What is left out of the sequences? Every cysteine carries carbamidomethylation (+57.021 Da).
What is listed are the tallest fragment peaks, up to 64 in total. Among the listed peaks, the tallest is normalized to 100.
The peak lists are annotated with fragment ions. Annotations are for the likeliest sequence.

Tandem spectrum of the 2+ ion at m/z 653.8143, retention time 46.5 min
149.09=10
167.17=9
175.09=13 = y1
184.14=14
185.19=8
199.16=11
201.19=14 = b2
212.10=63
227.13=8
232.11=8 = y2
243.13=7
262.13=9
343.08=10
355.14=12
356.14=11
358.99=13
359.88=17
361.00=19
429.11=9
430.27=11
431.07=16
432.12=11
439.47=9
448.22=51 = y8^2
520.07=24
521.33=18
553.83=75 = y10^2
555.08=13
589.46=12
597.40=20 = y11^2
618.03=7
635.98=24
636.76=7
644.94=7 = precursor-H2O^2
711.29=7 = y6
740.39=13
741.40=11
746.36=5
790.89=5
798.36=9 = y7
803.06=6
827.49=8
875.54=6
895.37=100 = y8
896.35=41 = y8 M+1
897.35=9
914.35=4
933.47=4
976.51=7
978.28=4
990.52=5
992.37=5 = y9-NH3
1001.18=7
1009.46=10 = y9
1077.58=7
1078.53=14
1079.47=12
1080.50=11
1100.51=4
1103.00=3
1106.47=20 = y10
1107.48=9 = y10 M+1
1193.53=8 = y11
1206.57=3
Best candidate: ISPNPSCTAFGR (confidence 0.99)
Mods: only the fixed ones; Theoretical neutral mass: 1305.6136 Da; Mass error: +0.4 ppm; Intensity explained: 43%; Protein match: WD repeat-containing protein 75 (wdr75, Q7ZVR1); Residues: 157-168; Protein's organism: Danio rerio; Neutral mass: 1305.614 Da; Residues the ladder does not order: C7-F10

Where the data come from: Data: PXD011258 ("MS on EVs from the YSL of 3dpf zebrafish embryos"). Species sampled: Danio rerio. Proteolytic enzyme: trypsin. Instrument used: LTQ Orbitrap. Fragmentation used: HCD. The fragment scans are low resolution (about ±0.5 m/z).